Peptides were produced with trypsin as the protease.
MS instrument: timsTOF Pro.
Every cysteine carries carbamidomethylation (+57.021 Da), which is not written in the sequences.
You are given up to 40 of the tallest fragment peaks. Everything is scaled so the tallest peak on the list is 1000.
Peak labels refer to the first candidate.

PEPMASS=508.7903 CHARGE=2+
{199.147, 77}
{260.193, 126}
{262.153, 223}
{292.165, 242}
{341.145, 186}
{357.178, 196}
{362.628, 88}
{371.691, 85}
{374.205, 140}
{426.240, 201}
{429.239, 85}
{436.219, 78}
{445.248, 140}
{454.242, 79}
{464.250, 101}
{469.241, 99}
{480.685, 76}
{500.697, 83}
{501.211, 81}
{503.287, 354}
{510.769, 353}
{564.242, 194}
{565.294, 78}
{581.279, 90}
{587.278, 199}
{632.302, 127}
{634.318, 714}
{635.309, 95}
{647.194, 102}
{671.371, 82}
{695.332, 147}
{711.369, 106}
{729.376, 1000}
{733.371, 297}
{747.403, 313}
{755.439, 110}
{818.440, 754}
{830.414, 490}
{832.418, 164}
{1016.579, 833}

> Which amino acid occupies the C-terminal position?
Arginine, i.e. R.

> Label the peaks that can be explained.
| m/z | ion |
|---|---|
| 262.153 | y2 +SR |
| 634.318 | y5 +EKD |
| 747.403 | y6 +I |
| 374.205 | y6 2+ |
| 818.440 | y7 +A |
| 199.147 | b2 +VV |
| 755.439 | b7 |
| 1016.579 | precursor |

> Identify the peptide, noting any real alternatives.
{"VVAIEKDSR": 0.99}

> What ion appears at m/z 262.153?
m/z 262.153 is labelled y2, which refers to the last 2 residues (SR), charge 1+.

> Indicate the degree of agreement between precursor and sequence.
Expected m/z 508.7904; deviation -0.2 ppm.